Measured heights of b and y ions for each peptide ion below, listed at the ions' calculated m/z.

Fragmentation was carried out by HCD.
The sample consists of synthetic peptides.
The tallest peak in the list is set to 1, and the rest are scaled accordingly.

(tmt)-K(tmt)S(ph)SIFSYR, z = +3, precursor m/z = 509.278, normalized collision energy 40
	175.119:1.00 (y_1)
	294.218:0.45 (b_1^2+)
	338.182:0.14 (y_2)
	377.717:0.13 (b_2^2+)
	421.233:0.09 (b_3^2+)
	425.214:0.17 (y_3)
	477.775:0.17 (b_4^2+)
	551.309:0.10 (b_5^2+)
	572.283:0.33 (y_4)
	685.367:0.27 (y_5)
	772.399:0.40 (y_6)

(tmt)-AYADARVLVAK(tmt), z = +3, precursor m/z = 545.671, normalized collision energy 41
	301.207:0.17 (b_1)
	376.276:0.16 (y_1)
	439.240:0.09 (b_6^2+)
	447.313:0.36 (y_2)
	457.821:0.03 (y_6^2+)
	464.271:0.13 (b_2)
	488.774:0.01 (b_7^2+)
	493.340:1.00 (y_7^2+)
	535.308:0.12 (b_3)
	545.316:0.05 (b_8^2+)
	546.381:0.23 (y_3)
	550.853:0.01 (y_8^2+)
	586.372:0.01 (y_9^2+)
	594.851:0.02 (b_9^2+)
	630.369:0.01 (b_10^2+)
	650.335:0.76 (b_4)
	659.465:0.19 (y_4)
	667.903:0.04 (y_10^2+)
	721.372:0.06 (b_5)
	758.534:0.12 (y_5)

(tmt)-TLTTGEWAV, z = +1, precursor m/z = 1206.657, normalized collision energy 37
	331.218:1.00 (b_1)
	444.302:0.69 (b_2)
	545.350:0.58 (b_3)
	646.397:0.27 (b_4)
	703.419:0.36 (b_5)
	832.461:0.70 (b_6)
	1018.541:0.14 (b_7)
	1089.578:0.04 (b_8)

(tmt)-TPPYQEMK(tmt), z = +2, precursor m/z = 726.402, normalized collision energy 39
	331.218:0.74 (b_1)
	376.276:0.30 (y_1)
	382.712:0.01 (y_4^2+)
	428.271:0.01 (b_2)
	464.244:0.02 (y_5^2+)
	507.316:0.31 (y_2)
	512.770:0.16 (y_6^2+)
	561.297:1.00 (y_7^2+)
	636.359:0.26 (y_3)
	688.387:0.03 (b_4)
	764.417:0.20 (y_4)
	816.445:0.03 (b_5)
	927.481:0.15 (y_5)
	945.488:0.04 (b_6)
	1024.533:0.25 (y_6)
	1076.528:0.01 (b_7)
	1121.586:0.50 (y_7)

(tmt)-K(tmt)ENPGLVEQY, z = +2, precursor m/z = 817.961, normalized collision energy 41
	182.081:0.07 (y_1)
	310.140:0.01 (y_2)
	492.798:1.00 (b_5^2+)
	549.340:0.27 (b_6^2+)
	587.428:0.09 (b_1)
	598.874:0.05 (b_7^2+)
	663.395:0.02 (b_8^2+)
	716.471:0.07 (b_2)
	830.514:0.16 (b_3)
	927.566:0.02 (b_4)
	984.588:0.09 (b_5)
	1097.672:0.04 (b_6)

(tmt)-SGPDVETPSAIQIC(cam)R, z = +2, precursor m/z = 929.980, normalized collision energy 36
	175.119:0.22 (y_1)
	317.202:0.36 (b_1)
	335.150:0.06 (y_2)
	374.224:0.27 (b_2)
	448.234:0.03 (y_3)
	576.292:0.10 (y_4)
	586.303:1.00 (b_4)
	685.372:0.17 (b_5)
	689.376:0.03 (y_5)
	760.413:0.03 (y_6)
	814.414:0.36 (b_6)
	847.445:0.03 (y_7)
	915.462:0.41 (b_7)
	944.498:0.44 (y_8)
	1045.546:0.33 (y_9)
	1099.547:0.03 (b_9)
	1170.584:0.17 (b_10)
	1174.589:0.29 (y_10)
	1273.657:0.71 (y_11)
	1283.668:0.16 (b_11)
	1411.727:0.08 (b_12)
	1485.737:0.17 (y_13)
	1542.758:0.22 (y_14)
	1684.841:0.06 (b_14)